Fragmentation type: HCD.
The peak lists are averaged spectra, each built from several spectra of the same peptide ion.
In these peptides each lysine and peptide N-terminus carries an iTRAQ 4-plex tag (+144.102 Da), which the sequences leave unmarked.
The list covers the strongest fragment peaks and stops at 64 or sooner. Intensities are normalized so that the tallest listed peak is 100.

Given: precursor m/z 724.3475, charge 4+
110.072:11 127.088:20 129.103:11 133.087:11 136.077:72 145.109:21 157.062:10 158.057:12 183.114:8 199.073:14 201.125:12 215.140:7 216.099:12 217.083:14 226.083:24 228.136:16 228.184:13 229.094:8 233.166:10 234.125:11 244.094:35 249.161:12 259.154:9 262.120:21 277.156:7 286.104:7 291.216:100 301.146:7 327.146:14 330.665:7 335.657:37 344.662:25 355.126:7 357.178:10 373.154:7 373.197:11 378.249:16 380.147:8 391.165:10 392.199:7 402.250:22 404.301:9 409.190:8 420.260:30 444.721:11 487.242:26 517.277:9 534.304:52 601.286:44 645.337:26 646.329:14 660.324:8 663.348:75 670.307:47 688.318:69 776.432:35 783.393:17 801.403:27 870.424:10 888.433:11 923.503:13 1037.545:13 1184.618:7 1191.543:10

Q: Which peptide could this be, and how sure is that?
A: NNNNSISSSEYLNEFNFIENEK 99%

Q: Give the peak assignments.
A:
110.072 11 ?
127.088 20 ?
129.103 11 ?
133.087 11 ?
136.077 72 imm(Y)
145.109 21 tag ion
157.062 10 ?
158.057 12 ?
183.114 8 int SI-H2O
199.073 14 int SE-H2O
201.125 12 int SI
215.140 7 ?
216.099 12 int NE-CO
217.083 14 int SE
226.083 24 int NE-H2O
228.136 16 int LN
228.184 13 ?
229.094 8 int NN
233.166 10 ?
234.125 11 int FN-CO
244.094 35 int NE
249.161 12 int YL-CO
259.154 9 b1+
262.120 21 int FN
277.156 7 int YL
286.104 7 ?
291.216 100 y1+
301.146 7 ?
327.146 14 ?
330.665 7 ?
335.657 37 ?
344.662 25 ?
355.126 7 ?
357.178 10 int LNE
373.154 7 int NEF-H2O
373.197 11 b2+
378.249 16 ?
380.147 8 int SEY
391.165 10 int NEF
392.199 7 ?
402.250 22 y2-H2O+
404.301 9 ?
409.190 8 int FNF
420.260 30 y2+
444.721 11 ?
487.242 26 b3+
517.277 9 y3-NH3+
534.304 52 y3+
601.286 44 b4+
645.337 26 y4-H2O+
646.329 14 y4-H2O+ M+1
660.324 8 a5+
663.348 75 y4+
670.307 47 b5-H2O+
688.318 69 b5+
776.432 35 y5+
783.393 17 b6-H2O+
801.403 27 b6+
870.424 10 b7-H2O+
888.433 11 b7+
923.503 13 y6+
1037.545 13 y7+
1184.618 7 y8+
1191.543 10 b10+

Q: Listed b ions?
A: b1, b2, b3, b4, b5, b6, b7 and b10.

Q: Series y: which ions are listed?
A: y1, y2, y3, y4, y5, y6, y7 and y8.

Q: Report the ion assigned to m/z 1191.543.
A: m/z 1191.543 is b10+: the first 10 residues (NNNNSISSSE), charge 1+.